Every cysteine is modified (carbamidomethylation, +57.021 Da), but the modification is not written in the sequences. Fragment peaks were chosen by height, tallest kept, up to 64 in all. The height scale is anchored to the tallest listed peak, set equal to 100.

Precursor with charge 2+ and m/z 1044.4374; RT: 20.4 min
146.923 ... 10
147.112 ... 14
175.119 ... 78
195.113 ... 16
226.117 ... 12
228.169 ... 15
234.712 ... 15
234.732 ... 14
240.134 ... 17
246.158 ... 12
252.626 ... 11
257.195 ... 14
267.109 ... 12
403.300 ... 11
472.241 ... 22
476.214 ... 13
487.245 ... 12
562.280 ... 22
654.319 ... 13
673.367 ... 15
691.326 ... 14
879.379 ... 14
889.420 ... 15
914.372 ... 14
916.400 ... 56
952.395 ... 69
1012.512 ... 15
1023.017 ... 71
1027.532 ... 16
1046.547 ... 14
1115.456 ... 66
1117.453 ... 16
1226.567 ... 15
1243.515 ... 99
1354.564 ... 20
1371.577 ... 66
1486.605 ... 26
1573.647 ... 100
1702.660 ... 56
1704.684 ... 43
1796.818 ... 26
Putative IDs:
  (carb)-DVKESDQGAYTCEAMNAR	very high, 99%
Modified residues: carbamylation on the N-terminus
Calculated mass: 2086.8684 Da
Explained intensity: 55%
Bonds covered: 11 of 17
Protein match: Basement membrane-specific heparan sulfate proteoglycan core protein (HSPG2, P98160)
Position in protein: 468-485
Precursor neutral mass: 2086.860 Da
Ions assigned: 175.12 y1, 228.17 int(VK), 246.16 y2, 562.28 y5, 691.33 y6, 952.40 y8, 1115.46 y9, 1243.52 y11, 1354.56 y12-NH3, 1371.58 y12, 1486.61 y13, 1573.65 y14, 1702.66 y15

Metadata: Species of origin: Homo sapiens. Digest: trypsin. Fragmentation | HCD.